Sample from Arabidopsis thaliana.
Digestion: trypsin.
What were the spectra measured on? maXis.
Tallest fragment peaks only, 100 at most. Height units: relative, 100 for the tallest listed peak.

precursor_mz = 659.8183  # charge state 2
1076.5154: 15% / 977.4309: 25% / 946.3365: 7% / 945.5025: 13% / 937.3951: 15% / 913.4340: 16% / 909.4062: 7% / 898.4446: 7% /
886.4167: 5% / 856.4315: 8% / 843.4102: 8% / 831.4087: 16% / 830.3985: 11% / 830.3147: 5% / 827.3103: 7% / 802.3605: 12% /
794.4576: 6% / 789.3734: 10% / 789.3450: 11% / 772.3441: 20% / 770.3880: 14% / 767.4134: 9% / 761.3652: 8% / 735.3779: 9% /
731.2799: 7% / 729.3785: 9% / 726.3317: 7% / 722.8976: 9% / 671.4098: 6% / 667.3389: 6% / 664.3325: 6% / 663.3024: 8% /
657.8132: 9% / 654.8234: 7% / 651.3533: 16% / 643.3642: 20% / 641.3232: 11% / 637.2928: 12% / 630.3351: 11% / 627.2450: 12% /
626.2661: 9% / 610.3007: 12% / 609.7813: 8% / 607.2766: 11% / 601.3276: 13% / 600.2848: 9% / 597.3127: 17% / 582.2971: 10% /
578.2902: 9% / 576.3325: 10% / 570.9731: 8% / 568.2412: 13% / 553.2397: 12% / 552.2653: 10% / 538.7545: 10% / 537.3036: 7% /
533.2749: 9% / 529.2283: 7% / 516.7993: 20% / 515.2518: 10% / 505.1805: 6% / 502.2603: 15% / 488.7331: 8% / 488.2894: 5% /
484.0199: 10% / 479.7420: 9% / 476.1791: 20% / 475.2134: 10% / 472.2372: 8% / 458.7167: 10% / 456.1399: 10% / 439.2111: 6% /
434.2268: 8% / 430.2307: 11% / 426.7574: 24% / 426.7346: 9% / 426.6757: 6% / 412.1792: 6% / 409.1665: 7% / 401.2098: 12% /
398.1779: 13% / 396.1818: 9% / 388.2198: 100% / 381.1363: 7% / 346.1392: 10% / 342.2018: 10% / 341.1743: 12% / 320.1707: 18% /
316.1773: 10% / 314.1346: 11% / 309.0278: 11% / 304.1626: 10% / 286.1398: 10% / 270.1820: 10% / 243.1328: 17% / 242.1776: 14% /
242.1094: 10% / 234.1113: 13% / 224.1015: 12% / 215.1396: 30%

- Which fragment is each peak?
  y(4) (388.22), y(5) +N (502.26), y(6) +V (601.33), y(8) +DN (830.40), y(9) +M(ox) (977.43), y(10) +V (1076.52), y(10)++ (538.75), b(2) +EI (243.13), b(3) +V (342.20), y(9)-CH4SO (913.43), a(2) (215.14), internal-VM(ox)DN (476.18)

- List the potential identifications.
  EIVM(ox)DNVNPGSK
ID confidence: high

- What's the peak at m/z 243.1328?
  m/z 243.1328 = b(2); the first 2 residues (EI), charge 1+.